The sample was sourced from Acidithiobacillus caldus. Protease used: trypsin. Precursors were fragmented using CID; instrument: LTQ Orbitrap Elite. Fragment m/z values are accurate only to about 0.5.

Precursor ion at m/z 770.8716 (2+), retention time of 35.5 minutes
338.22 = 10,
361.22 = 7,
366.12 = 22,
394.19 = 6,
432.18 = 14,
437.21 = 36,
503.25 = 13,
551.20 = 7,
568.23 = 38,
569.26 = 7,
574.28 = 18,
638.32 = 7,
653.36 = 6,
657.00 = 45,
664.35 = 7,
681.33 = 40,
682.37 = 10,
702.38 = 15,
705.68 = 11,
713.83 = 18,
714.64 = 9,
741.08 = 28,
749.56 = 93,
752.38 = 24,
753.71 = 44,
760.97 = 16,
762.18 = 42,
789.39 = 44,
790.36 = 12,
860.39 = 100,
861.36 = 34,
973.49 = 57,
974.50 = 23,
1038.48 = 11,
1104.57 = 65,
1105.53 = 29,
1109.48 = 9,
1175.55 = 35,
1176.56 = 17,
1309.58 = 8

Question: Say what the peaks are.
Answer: y9 = 860.39, y11 = 1104.57, y10 = 973.49, y13²⁺ = 657.00, y8 = 789.39, prec-H2O²⁺ = 762.18, b6 = 681.33, b5 = 568.23, b4 = 437.21, y12 = 1175.55, y9+i = 861.36, y11+i = 1105.53, b7 = 752.38, y10+i = 974.50, b3 = 366.12, y6 = 574.28, y14²⁺ = 713.83, y12+i = 1176.56, y7 = 702.38, y4 = 432.18, y5 = 503.25, y8+i = 790.36, b10 = 1038.48, b6+i = 682.37, a3 = 338.22, b11 = 1109.48, b13 = 1309.58, b5+i = 569.26, y3 = 361.22, b5-NH3 = 551.20, b6-NH3 = 664.35, a6 = 653.36

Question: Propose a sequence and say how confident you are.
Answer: (+43.01)-ANHAMIASQAAAEGR (confidence 90%)

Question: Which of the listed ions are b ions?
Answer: b3, b4, b5, b6, b7, b10, b11 and b13.

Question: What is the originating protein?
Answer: Pyridine nucleotide-disulfide oxidoreductase (BAE30_14305, A0A1E7YSF5), residues 295 to 309; it is shared, with other genes numbering 1.

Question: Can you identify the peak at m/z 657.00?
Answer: m/z 657.00 is labelled y13²⁺, which refers to the last 13 residues (HAMIASQAAAEGR), charge 2+.

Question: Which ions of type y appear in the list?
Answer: y3, y4, y5, y6, y7, y8, y9, y10, y11, y12, y13 and y14.